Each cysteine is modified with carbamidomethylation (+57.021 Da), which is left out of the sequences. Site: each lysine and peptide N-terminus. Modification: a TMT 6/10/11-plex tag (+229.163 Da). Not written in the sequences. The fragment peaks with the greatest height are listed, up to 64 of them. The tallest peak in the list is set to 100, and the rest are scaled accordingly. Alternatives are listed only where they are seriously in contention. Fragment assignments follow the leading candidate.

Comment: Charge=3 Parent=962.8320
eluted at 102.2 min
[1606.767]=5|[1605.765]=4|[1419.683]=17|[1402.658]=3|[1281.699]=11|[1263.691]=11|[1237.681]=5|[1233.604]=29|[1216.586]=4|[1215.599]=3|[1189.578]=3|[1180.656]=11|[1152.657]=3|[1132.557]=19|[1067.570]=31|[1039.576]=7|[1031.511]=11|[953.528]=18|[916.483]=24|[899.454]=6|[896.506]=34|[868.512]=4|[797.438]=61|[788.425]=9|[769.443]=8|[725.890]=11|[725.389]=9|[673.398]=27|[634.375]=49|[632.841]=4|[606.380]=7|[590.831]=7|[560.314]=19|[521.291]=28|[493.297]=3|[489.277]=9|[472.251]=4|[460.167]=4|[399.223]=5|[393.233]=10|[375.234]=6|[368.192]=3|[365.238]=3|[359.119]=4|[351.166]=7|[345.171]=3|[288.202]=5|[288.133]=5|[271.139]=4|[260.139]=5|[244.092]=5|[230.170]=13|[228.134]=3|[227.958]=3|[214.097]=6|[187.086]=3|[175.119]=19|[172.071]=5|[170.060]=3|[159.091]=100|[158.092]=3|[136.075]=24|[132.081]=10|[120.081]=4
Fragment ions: 136.075 = immonium Y, 158.092 = y1-NH3, 159.091 = immonium W, 172.071 = internal-GN, 175.119 = y1, 228.134 = internal-NL, 230.170 = cleaved tag, 244.092 = internal-DQ, 260.139 = internal-TW-CO, 271.139 = internal-VGN, 288.133 = internal-TW, 288.202 = y2, 359.119 = internal-DQD, 365.238 = a1, 375.234 = y3, 393.233 = b1, 460.167 = internal-TDQD, 472.251 = y4-NH3, 489.277 = y4, 493.297 = a2, 521.291 = b2, 560.314 = y5, 606.380 = a3, 634.375 = b3, 673.398 = y6, 769.443 = a4, 788.425 = y7, 797.438 = b4, 868.512 = a5, 896.506 = b5, 899.454 = y8-NH3, 916.483 = y8, 953.528 = b6, 1031.511 = y9, 1039.576 = a7, 1067.570 = b7, 1132.557 = y10, 1152.657 = a8, 1180.656 = b8, 1215.599 = y11-H2O, 1216.586 = y11-NH3, 1233.604 = y11, 1263.691 = b9-H2O, 1281.699 = b9, 1402.658 = y12-NH3, 1419.683 = y12, 1605.765 = y13, 1606.767 = y13 isotope
Peptide call: YQLYVGNLTWWTTDQDIANSLR (confidence 90%)
PTMs: only the fixed ones; Molecular formula: C129[13C]4H197N32[15N]O39; Calculated monoisotopic mass: 2885.4551 Da; Share of listed intensity explained: 89%; Backbone bonds with an ion: 21 of 21; Species: Drosophila melanogaster; Measured neutral mass: 2885.474 Da; Order taken from the database: none

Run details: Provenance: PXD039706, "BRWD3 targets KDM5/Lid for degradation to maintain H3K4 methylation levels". This sample is of Drosophila melanogaster origin. Sample details: material: embryos; time: 18-24 h after egg laying; extract: anti-HA immunoprecipitation; mixed conditions: BRWD3-HA IP and Oregon-R control IP, 3 replicates each. The peptides result from digestion with trypsin. Run on Orbitrap Fusion, fragmented with HCD.